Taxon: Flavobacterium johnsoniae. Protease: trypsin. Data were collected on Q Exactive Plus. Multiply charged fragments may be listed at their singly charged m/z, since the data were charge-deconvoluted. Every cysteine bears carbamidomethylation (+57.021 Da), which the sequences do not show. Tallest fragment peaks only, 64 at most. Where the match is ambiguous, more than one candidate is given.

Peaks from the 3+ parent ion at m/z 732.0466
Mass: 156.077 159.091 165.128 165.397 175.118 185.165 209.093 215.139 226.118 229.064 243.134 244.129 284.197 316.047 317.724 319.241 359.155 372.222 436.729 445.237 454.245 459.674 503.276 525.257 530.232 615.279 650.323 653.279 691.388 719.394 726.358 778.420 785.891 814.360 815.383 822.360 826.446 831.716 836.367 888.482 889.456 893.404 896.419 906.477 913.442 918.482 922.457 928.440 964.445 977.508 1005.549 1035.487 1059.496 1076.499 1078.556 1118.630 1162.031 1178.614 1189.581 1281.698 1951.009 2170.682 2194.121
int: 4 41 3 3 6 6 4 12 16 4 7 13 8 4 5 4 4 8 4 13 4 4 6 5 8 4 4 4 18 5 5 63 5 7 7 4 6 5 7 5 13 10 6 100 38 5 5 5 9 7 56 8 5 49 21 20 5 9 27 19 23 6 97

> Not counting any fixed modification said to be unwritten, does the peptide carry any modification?
No, there is none to report.

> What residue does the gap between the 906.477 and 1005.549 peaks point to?
Gap: 99.072 | Match: valine (V) | Residue mass: 99.068

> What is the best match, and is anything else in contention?
DKDGNNLGVYLVQSYRPAGK
P(correct): 99%

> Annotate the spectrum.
[(226.118, "b(2)-H2O"), (244.129, "b(2)"), (359.155, "b(3)"), (372.222, "y(4)"), (503.276, "y(9)++"), (691.388, "y(6)"), (719.394, "y(13)++"), (778.420, "y(7)"), (814.360, "b(8)"), (889.456, "y(8)-NH3"), (896.419, "b(9)-NH3"), (906.477, "y(8)"), (913.442, "b(9)"), (918.482, "y(17)++"), (1005.549, "y(9)"), (1076.499, "b(10)"), (1118.630, "y(10)"), (1189.581, "b(11)"), (1281.698, "y(11)"), (1951.009, "y(18)"), (2194.121, "p")]

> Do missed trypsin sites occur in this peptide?
1, located after K2.